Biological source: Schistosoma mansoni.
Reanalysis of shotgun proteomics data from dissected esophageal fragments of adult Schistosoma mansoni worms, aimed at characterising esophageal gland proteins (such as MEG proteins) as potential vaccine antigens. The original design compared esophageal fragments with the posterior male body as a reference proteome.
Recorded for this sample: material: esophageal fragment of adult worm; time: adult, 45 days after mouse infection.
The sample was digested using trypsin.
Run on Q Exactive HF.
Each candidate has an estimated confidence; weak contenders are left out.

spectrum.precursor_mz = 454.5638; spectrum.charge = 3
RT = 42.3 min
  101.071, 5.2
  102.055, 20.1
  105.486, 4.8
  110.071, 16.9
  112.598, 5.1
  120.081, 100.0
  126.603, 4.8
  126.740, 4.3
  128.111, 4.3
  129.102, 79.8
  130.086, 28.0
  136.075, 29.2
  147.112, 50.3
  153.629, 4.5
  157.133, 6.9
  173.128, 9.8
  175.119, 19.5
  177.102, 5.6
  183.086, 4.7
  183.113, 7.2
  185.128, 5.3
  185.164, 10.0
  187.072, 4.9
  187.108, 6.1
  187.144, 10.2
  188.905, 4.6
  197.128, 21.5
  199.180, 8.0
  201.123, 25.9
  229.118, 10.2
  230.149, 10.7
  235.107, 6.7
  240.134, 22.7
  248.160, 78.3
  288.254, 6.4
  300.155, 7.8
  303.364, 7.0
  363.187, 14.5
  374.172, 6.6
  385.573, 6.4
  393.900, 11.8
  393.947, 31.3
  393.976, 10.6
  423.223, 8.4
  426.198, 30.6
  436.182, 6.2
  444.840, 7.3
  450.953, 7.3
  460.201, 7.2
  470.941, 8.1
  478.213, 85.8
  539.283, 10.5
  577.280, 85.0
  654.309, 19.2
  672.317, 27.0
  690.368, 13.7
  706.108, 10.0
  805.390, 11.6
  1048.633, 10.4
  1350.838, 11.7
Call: EKDALDLVDDTK (confidence 0.99)
PTMs: none
Chemical formula: C57H96N14O24
Calculated monoisotopic mass: 1360.6722 Da
Precursor error: -1.9 ppm
Intensity explained: 60%
Cleavages seen: 7 of 11
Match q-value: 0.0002
Organism: Schistosoma mansoni
Neutral mass: 1360.670 Da
Order taken from the database: E1-L5
Peak identities: {"a1": 102.055, "y1-18": 129.102, "y1-17": 130.086, "y1": 147.112, "int AL-28": 157.133, "int AL": 185.128, "int DA": 187.072, "int LD-28": 201.123, "int LD": 229.118, "a2": 230.149, "b2-18": 240.134, "y2": 248.160, "int DAL": 300.155, "y3": 363.187, "b4-18": 426.198, "y4-18": 460.201, "y4": 478.213, "b5-18": 539.283, "y5": 577.280, "b6-18": 654.309, "b6": 672.317, "y6": 690.368, "y7": 805.390}